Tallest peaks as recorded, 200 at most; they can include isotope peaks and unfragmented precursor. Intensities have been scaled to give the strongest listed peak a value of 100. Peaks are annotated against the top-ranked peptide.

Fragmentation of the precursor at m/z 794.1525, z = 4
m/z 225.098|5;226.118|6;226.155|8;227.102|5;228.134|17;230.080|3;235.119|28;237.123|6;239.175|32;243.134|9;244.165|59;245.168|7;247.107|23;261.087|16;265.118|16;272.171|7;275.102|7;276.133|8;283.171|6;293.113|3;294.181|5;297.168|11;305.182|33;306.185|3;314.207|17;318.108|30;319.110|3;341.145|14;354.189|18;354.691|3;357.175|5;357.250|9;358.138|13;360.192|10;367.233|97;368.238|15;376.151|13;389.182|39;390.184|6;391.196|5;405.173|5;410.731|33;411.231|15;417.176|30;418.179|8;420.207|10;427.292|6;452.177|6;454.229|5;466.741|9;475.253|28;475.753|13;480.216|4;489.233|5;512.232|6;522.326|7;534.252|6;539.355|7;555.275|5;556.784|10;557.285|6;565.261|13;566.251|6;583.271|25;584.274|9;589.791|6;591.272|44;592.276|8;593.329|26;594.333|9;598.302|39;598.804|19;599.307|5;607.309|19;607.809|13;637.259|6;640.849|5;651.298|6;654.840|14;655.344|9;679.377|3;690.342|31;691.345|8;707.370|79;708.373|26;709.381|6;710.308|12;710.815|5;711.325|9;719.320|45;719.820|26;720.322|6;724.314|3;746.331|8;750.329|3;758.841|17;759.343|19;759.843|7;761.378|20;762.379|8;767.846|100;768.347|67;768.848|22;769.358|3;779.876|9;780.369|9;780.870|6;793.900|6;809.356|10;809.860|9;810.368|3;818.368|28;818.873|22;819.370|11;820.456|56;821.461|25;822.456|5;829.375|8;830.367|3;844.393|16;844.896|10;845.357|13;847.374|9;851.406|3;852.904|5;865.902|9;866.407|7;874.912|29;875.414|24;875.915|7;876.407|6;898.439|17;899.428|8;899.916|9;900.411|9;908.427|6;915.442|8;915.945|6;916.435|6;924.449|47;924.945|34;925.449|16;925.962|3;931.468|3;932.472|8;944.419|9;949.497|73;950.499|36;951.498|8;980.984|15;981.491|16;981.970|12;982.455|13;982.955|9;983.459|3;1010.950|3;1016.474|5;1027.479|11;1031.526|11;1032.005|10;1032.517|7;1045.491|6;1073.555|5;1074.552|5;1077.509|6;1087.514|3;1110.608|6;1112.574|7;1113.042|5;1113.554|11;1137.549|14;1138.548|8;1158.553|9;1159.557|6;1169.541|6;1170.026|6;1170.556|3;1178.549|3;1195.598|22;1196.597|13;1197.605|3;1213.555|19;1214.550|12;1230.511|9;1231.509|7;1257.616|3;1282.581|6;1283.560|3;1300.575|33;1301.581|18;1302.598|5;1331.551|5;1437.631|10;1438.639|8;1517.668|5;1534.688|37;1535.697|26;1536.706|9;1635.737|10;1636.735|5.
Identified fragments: 305.182 is y3 +TGK; 420.207 is y4 +D; 534.252 is y5 +N; 591.272 is y6 +G; 690.342 is y7 +V; 761.378 is y8 +A; 898.439 is y9 +H; 1027.479 is y10 +E; 1300.575 is y13 +SGE; 1437.631 is y14 +H; 719.320 is y14(2+); 1534.688 is y15 +P; 767.846 is y15(2+); 512.232 is y15(3+); 1635.737 is y16 +T; 818.368 is y16(2+); 874.912 is y17(2+) +I; 924.449 is y18(2+) +V; 980.984 is y19(2+) +I; 1113.042 is y21(2+) +YT; 239.175 is b2 +[Delta:H(2)C(2)]-IV; 367.233 is b3 +Q; 593.329 is b5 +PE; 707.370 is b6 +N; 820.456 is b7 +L; 949.497 is b8 +E; 1517.668 is y15-17; 758.841 is y15-18(2+); 865.902 is y17-18(2+); 915.442 is y18-18(2+); 932.472 is b8-17; 1195.598 is b10-18; 679.377 is a6; 225.098 is HS internal; 226.118 is QP internal; 227.102 is PE internal; 228.134 is VQ internal; 235.119 is PH internal; 237.123 is YT-28 internal; 243.134 is LE internal; 247.107 is YT-18 internal; 265.118 is YT internal; 275.102 is EY-18 internal; 293.113 is EY internal; 314.207 is TIV internal; 341.145 is PEN internal; 357.175 is ENL internal; 427.292 is TIVI internal; 454.229 is VQPE internal; 583.271 is PENLE internal; 637.259 is PHSGEE internal; 746.331 is PENLEY internal; 306.185 is y3+i; 368.238 is b3+i; 584.274 is PENLE internal+i; 592.276 is y6+i; 594.333 is b5+i; 691.345 is y7+i; 708.373 is b6+i; 709.381 is b6+2i; 719.820 is y14(2+)+i; 720.322 is y14(2+)+2i; 759.343 is y15-18(2+)+i; 759.843 is y15-18(2+)+2i; 762.379 is y8+i; 768.347 is y15(2+)+i; 768.848 is y15(2+)+2i; 818.873 is y16(2+)+i; 819.370 is y16(2+)+2i; 821.461 is b7+i; 866.407 is y17-18(2+)+i; 875.414 is y17(2+)+i; 875.915 is y17(2+)+2i; 915.945 is y18-18(2+)+i; 924.945 is y18(2+)+i; 925.449 is y18(2+)+2i; 950.499 is b8+i; 951.498 is b8+2i; 981.491 is y19(2+)+i; 1196.597 is b10-18+i; 1197.605 is b10-18+2i; 1301.581 is y13+i; 1438.639 is y14+i; 1535.697 is y15+i; 1536.706 is y15+2i; 1636.735 is y16+i
Call: [Delta:H(2)C(2)]-IVQPENLEYTIVITPHSGEEHAVGNDTGK
Confidence: uncertain
Measured neutral mass: 3172.581 Da

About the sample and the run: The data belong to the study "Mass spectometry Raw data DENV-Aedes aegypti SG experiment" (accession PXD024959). Species in the dataset: Aedes aegypti and Dengue virus. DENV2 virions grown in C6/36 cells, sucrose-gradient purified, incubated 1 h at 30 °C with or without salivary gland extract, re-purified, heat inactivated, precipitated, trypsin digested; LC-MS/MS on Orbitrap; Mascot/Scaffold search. Proteins were digested with trypsin.